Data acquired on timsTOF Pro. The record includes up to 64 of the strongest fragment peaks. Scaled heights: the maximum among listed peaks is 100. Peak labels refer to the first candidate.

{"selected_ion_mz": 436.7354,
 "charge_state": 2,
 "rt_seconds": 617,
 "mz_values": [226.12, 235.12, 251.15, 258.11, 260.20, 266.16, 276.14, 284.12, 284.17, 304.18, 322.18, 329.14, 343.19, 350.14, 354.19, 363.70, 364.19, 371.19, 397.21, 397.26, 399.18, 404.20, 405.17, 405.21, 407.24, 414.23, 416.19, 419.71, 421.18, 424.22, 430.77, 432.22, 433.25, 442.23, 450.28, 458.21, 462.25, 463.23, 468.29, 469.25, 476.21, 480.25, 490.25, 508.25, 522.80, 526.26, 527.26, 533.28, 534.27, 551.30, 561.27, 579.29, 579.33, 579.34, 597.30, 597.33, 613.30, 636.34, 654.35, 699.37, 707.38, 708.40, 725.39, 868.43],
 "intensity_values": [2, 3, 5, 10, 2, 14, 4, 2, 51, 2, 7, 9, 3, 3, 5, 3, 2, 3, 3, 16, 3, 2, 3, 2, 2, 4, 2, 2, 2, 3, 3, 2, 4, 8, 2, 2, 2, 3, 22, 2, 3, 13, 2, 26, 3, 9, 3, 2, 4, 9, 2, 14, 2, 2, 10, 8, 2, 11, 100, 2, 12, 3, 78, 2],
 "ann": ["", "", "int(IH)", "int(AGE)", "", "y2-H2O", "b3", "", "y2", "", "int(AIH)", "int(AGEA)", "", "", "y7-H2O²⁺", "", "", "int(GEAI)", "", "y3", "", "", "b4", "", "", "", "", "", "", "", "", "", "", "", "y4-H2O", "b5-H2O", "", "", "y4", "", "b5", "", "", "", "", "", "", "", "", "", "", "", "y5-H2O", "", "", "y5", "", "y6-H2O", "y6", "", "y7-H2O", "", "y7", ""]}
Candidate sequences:
1. FAGEAIHK (confidence 50%)
2. FAGEALHK (confidence 50%)